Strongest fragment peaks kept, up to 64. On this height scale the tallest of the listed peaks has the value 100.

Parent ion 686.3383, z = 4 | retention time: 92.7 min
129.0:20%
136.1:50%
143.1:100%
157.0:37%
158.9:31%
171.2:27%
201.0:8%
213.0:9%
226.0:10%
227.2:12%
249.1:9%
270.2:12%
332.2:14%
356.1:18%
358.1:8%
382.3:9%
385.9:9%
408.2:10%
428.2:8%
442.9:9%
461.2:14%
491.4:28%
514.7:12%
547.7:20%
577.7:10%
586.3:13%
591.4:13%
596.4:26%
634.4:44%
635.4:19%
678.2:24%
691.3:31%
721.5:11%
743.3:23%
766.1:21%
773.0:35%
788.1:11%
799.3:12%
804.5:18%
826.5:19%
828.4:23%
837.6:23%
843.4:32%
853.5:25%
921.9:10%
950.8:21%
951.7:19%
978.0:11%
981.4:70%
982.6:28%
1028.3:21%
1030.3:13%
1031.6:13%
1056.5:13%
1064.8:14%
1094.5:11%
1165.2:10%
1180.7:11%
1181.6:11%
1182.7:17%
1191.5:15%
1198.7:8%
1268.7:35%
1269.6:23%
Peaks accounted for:
m/z 332.2: y3
m/z 461.2: y4
m/z 981.4: y8
m/z 491.4: y8²⁺
m/z 1094.5: y9
m/z 1268.7: y11
m/z 691.3: y12²⁺
m/z 773.0: y13²⁺
m/z 837.6: y14²⁺
m/z 950.8: y16²⁺
m/z 634.4: y16³⁺
m/z 1064.8: y18²⁺
m/z 171.2: b2
m/z 843.4: b8
m/z 1198.7: b11
m/z 382.3: b4-H2O
m/z 826.5: b8-NH3
m/z 143.1: a2
m/z 136.1: imm(Y)
m/z 982.6: y8+i
m/z 1269.6: y11+i
Matches:
1. GINDSKDLPEEYLSSIYDEIEGKK	0.99
Elemental formula: C120H188N28O45 | Monoisotopic mass: 2741.3283 Da | Error: -1.5 ppm | Explained intensity: 49% | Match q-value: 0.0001 | Taxon: Mus musculus | Precursor neutral mass: 2741.324 Da | Residues whose order the peaks leave open: G1-I2, N3-K6, D7-L8, P9-E10, Y17-I20, G22-K24

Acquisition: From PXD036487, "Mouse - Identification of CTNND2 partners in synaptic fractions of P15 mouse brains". Source organism: Mus musculus. Experimental condition: strain: Swiss; material: brain synaptic membrane fraction; time: postnatal day 15. Protease: trypsin. Peptides were fragmented with HCD and the spectra were recorded on Orbitrap Fusion. Fragment m/z values are accurate only to about 0.5.